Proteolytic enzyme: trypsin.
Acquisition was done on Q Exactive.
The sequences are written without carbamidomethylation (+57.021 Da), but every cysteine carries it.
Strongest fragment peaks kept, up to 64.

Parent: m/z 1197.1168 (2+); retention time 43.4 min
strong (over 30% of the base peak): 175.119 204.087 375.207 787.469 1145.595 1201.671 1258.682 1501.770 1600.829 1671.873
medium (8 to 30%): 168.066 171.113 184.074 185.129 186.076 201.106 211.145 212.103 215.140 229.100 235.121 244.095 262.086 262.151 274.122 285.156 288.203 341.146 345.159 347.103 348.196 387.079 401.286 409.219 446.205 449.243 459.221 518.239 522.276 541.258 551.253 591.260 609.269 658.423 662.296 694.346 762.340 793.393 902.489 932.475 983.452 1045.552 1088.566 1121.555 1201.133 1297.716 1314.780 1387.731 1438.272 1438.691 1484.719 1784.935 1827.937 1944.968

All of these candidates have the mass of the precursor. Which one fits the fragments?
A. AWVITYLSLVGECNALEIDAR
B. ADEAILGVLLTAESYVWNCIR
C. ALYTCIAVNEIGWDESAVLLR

C, peptide ALYTCIAVNEIGWDESAVLLR. Ion types: b and y; matched: 1 for A, 2 for B and 20 for C.

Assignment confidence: secure, 99%
Assigned peaks:
| m/z | ion |
|---|---|
| 171.113 | int AV |
| 175.119 | y1 |
| 185.129 | b2 |
| 244.095 | int NE |
| 262.086 | int TC |
| 274.122 | int CI |
| 285.156 | int AVN |
| 288.203 | y2 |
| 345.159 | int CIA |
| 348.196 | b3 |
| 401.286 | y3 |
| 446.205 | int TCIA |
| 449.243 | b4 |
| 591.260 | b5-H2O |
| 609.269 | b5 |
| 658.423 | y6 |
| 787.469 | y7 |
| 793.393 | b7 |
| 902.489 | y8 |
| 1088.566 | y9 |
| 1145.595 | y10 |
| 1258.682 | y11 |
| 1387.731 | y12 |
| 1484.719 | y13-NH3 |
| 1501.770 | y13 |
| 1600.829 | y14 |
| 1671.873 | y15 |
| 1784.935 | y16 |
| 1944.968 | y17 |